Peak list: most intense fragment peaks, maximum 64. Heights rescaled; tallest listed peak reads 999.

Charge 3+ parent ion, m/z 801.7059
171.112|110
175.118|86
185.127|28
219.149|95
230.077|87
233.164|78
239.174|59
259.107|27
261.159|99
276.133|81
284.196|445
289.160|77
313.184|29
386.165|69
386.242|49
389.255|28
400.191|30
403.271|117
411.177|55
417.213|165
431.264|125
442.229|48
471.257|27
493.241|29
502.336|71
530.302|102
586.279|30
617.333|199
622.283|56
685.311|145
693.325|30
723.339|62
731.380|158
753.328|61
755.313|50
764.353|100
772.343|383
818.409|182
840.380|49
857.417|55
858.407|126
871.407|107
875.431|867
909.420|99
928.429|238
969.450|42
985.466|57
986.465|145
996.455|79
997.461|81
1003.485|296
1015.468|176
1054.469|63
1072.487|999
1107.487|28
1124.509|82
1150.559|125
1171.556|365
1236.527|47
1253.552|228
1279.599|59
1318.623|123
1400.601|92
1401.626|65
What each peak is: 175.12 y1 +R; 289.16 y2 +N; 530.30 y4 +IQ; 617.33 y5 +S; 731.38 y6 +N; 818.41 y7 +S; 875.43 y8 +G; 1003.49 y9 +Q; 1150.56 y10 +F; 1279.60 y11 +E; 386.17 b4; 586.28 b6 +IS; 723.34 b7 +H; 909.42 b8 +W; 996.46 b9 +S; 1124.51 b10 +Q; 1253.55 b11 +E; 400.19 y3-NH3; 857.42 y8-H2O; 858.41 y8-NH3; 986.47 y9-NH3; 493.24 y9-H2O²⁺; 1107.49 b10-NH3; 1236.53 b11-NH3; 230.08 internal-ND; 276.13 internal-FQ; 411.18 internal-SHW; 442.23 internal-VNDI; 997.46 b9 isotope
First choice: GVNDISHWSQEFQGSNSIQNR [very high]
Chemical formula: C101H151N33O36; Monoisotopic mass: 2402.0999 Da; Intensity explained: 43%; Protein's organism: Saccharomyces cerevisiae; Measured neutral mass: 2402.096 Da

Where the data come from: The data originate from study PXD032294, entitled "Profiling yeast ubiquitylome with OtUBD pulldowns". The sample material stems from Saccharomyces cerevisiae. Recorded for this sample: material: whole cell lysate, affinity pulldown eluate; medium: YPD; time: mid-exponential phase. Protein cleavage by trypsin. These spectra were measured on Q Exactive.